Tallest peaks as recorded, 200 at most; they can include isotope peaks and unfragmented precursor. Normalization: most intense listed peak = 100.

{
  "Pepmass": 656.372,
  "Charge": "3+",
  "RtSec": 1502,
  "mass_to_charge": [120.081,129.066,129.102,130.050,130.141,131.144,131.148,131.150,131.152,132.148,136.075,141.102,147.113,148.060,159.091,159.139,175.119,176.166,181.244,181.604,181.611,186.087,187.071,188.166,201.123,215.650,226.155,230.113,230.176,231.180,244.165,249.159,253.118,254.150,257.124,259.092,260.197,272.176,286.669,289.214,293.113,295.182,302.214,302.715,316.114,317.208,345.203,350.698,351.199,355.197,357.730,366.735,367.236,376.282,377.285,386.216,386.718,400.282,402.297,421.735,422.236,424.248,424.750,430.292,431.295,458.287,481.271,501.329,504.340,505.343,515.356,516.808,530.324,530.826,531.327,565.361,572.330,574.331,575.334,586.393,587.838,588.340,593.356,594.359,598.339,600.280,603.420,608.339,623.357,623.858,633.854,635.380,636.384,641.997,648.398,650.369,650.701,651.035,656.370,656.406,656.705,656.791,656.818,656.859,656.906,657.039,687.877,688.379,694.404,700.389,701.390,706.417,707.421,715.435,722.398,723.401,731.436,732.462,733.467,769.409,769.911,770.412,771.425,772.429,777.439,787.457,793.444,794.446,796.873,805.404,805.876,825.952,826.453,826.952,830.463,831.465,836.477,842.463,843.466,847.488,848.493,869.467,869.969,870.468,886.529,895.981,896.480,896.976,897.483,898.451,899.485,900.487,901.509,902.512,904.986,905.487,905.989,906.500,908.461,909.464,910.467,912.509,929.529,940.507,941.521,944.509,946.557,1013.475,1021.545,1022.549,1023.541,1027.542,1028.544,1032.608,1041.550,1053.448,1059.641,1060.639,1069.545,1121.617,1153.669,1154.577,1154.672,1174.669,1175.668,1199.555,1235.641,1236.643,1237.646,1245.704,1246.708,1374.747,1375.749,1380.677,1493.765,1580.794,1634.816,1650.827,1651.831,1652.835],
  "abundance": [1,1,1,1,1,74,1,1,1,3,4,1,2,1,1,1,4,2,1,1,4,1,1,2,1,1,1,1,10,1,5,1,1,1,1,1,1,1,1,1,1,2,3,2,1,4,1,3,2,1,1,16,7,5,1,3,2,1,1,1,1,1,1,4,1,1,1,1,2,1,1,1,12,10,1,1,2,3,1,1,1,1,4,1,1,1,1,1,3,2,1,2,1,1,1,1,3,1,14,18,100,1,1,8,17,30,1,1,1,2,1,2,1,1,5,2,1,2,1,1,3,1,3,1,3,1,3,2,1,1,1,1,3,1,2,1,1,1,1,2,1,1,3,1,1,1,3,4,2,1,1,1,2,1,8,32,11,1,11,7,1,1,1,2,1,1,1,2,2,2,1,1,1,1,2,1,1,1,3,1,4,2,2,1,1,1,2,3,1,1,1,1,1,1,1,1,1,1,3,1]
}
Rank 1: [+229.1629]-SLYEADLVDEAK[+229.1629]R 99%
Molecular formula: C81[13C]8H145N19[15N]2O28
Cleavages seen: 11 of 12
Protein match: Phosphoglycerate kinase (pgk, Q8XD03)
Position in protein: 232-244
Precursor neutral mass: 1966.094 Da
Fragment matches:
131.144 reporter ion
366.735 y4++
656.370 precursor+++
530.324 y7++
908.461 b6+
530.826 y7++ 13C
367.236 y4++ 13C
909.464 b6+ 13C
722.398 b4+
175.119 y1+
317.208 b1+
430.292 b2+
136.075 immonium Y
593.356 b3+
302.214 y3++
1236.643 b9+ 13C
650.701 precursor-NH3+++
623.357 y9++
793.444 b5+
623.858 y9++ 13C
1235.641 b9+
1021.545 b7+
723.401 b4+ 13C
830.463 y5-NH3+
847.488 y5+
1022.549 b7+ 13C
794.446 b5+ 13C
302.715 y3++ 13C
732.462 y4+
769.409 y11++
531.327 y7++ 13C2
402.297 a2+
946.557 y6+
130.141 reporter ion
910.467 b6+ 13C2
848.493 y5+ 13C
289.214 a1+
831.465 y5-NH3+ 13C
594.359 b3+ 13C
651.035 precursor-NH3+++ 13C
586.393 y3-NH3+
715.435 y4-NH3+
515.356 y2-NH3+
588.340 y8++ 13C
357.730 y4-H2O++
1246.708 y9+ 13C
587.838 y8++
424.750 y5++ 13C
565.361 a3+
825.952 y12++
424.248 y5++
131.148 reporter ion
131.150 reporter ion
929.529 y6-NH3+
431.295 b2+ 13C
1245.704 y9+
1175.668 y8+ 13C
603.420 y3+
1059.641 y7+
1375.749 y10+ 13C
1374.747 y10+
1237.646 b9+ 13C2
694.404 a4+
687.877 y10++
650.369 precursor-H2O+++
131.152 reporter ion
733.467 y4+ 13C
1174.669 y8+
316.114 int EAD

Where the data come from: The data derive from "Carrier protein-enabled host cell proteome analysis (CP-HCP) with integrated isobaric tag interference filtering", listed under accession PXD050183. Material from Escherichia coli was analysed. Sample details: strain: DH5-alpha; material: cell lysate digest; medium: LB broth. Digestion: trypsin. Acquisition: HCD on Orbitrap Fusion.